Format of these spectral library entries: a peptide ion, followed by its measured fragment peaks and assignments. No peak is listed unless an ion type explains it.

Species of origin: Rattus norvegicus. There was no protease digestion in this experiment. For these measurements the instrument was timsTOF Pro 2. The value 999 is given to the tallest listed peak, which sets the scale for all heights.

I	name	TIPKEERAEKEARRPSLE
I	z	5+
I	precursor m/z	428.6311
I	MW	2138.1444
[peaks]
810.43 14 [y7-H2O]
811.43 19 [y7-NH3]
828.46 114 [y7]
940.48 11 [y8-NH3]
954.49 36 [y16-NH3^2+]
957.50 15 [y8]
1085.59 55 [y9]
1214.61 21 [y10]
1285.68 32 [y11]
1424.75 18 [y12-NH3]
1441.76 40 [y12]
1552.79 29 [y13-H2O]
1553.79 34 [y13-NH3]
1570.81 164 [y13]
1682.83 156 [y14-NH3]
1699.86 401 [y14]
1810.93 192 [y15-NH3]
1827.95 999 [y15]
1906.98 30 [y16-H2O]
1925.01 636 [y16]
END
Probability: 0.99

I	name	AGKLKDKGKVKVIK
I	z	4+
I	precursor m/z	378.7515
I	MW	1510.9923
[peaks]
260.19 276 [y2]
359.26 423 [y3]
370.25 292 [b4]
399.76 392 [b8^2+]
413.28 484 [internal-KGKV]
450.31 540 [y8^2+]
480.99 672 [y13^3+]
487.34 404 [y4]
504.81 418 [b10-NH3^2+]
586.42 526 [y5]
619.91 253 [y11-NH3^2+]
628.42 867 [y11^2+]
771.53 999 [y7]
996.64 490 [y9-H2O]
1014.63 674 [y9]
1153.78 567 [b11]
END
Probability: 0.99

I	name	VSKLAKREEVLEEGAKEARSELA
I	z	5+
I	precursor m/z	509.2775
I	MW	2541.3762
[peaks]
400.21 146 [internal-AKEA]
444.21 198 [internal-EARS]
452.24 207 [y8^2+]
521.30 504 [b9^2+]
636.31 368 [y12-H2O^2+]
646.34 583 [y6]
705.70 147 [y19^3+]
775.39 651 [y7]
903.48 278 [y8]
1013.54 594 [y10-H2O]
1031.56 190 [y10]
1041.59 282 [b9]
1112.68 283 [a10]
1140.66 745 [b10]
1253.75 186 [b11]
1289.61 349 [y12]
1568.84 351 [b14]
2026.06 553 [y18-H2O]
2228.17 959 [y20]
2340.25 999 [b21]
END
Probability: 0.99